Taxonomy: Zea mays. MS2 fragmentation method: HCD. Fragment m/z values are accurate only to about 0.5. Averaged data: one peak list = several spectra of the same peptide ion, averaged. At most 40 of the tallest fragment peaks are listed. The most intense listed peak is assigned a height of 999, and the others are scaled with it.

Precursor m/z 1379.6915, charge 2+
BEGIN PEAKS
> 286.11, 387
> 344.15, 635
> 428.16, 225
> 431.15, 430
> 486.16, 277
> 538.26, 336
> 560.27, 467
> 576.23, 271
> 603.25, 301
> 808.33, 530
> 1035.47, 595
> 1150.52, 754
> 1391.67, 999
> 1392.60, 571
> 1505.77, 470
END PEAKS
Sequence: VEDLFNLM(+15.99)YIILQDVQFTEQQR 0.90
Mods: oxidation on M8; Molecular formula: C124H192N30O39S; Order not fixed by the main ion series: V1-D3, L4-I11, L12-Q13, V15-Q16, F17-T18, Q20-R22
Identified fragments:
y2-17	286.11
b3	344.15
y3	431.15
y4	560.27
a5	576.23
y6	808.33
y8	1035.47
y9	1150.52
y11	1391.67
y11 isotope	1392.60